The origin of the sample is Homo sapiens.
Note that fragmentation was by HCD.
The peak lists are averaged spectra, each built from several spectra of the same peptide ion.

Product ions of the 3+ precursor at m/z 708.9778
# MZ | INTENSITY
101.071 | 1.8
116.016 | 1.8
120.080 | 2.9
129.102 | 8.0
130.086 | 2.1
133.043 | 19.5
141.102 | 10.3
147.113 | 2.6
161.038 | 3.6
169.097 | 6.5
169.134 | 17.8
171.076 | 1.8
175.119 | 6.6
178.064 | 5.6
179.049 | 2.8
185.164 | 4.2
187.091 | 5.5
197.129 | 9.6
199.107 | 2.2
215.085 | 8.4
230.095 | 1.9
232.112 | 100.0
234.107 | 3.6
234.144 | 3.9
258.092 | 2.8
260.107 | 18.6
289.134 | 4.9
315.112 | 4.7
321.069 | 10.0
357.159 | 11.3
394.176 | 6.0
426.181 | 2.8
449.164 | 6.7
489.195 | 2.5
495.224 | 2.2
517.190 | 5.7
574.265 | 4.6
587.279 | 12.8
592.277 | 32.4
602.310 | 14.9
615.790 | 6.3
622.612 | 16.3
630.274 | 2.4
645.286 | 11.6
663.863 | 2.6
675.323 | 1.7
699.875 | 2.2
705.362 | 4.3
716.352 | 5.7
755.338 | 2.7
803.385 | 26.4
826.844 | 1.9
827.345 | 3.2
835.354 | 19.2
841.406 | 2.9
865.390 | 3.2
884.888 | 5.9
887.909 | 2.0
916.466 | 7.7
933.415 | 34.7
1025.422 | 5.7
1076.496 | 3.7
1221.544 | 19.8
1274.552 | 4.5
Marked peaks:
- y1+ +K, 147.113
- y2+ +S, 234.144
- y3+ +C[Carbamidomethyl], 394.176
- y4+ +T, 495.224
- y5+ +P, 592.277
- y6+ +L, 705.362
- y7+ +C[Carbamidomethyl], 865.390
- y8+ +C[Carbamidomethyl], 1025.422
- y10+ +PV, 1221.544
- y11++ +K, 675.323
- y12++ +C[Carbamidomethyl], 755.338
- y13++ +C[Carbamidomethyl], 835.354
- y14++ +V, 884.888
- y15++ +P, 933.415
- y15+++, 622.612
- b2+ +C[Carbamidomethyl]V, 260.107
- b3+ +P, 357.159
- y1-H2O+, 129.102
- y1-NH3+, 130.086
- y5-H2O+, 574.265
- y13-NH3++, 826.844
- a1+, 133.043
- a2+, 232.112
- internal-VP-CO, 169.134
- internal-VP, 197.129
- internal-PT, 199.107
- internal-C[Carbamidomethyl]K, 289.134
- internal-C[Carbamidomethyl]C[Carbamidomethyl], 321.069
- internal-C[Carbamidomethyl]C[Carbamidomethyl]K, 449.164
- internal-PVC[Carbamidomethyl]C[Carbamidomethyl], 517.190
- internal-PVC[Carbamidomethyl]C[Carbamidomethyl]L, 630.274
- internal-PVC[Carbamidomethyl]C[Carbamidomethyl]K, 645.286
- y13-NH3++ isotope, 827.345
Interpretation: C[Carbamidomethyl]VPVC[Carbamidomethyl]C[Carbamidomethyl]KPVC[Carbamidomethyl]C[Carbamidomethyl]LPTC[Carbamidomethyl]SK
How sure: 99%
Modified residues: carbamidomethylation on C1, carbamidomethylation on C5, carbamidomethylation on C6, carbamidomethylation on C10, carbamidomethylation on C11 and carbamidomethylation on C15 | Calculated monoisotopic mass: 2123.9117 Da | Bonds covered: 14 of 16 | Residues the ladder does not order: C1-V2, P8-V9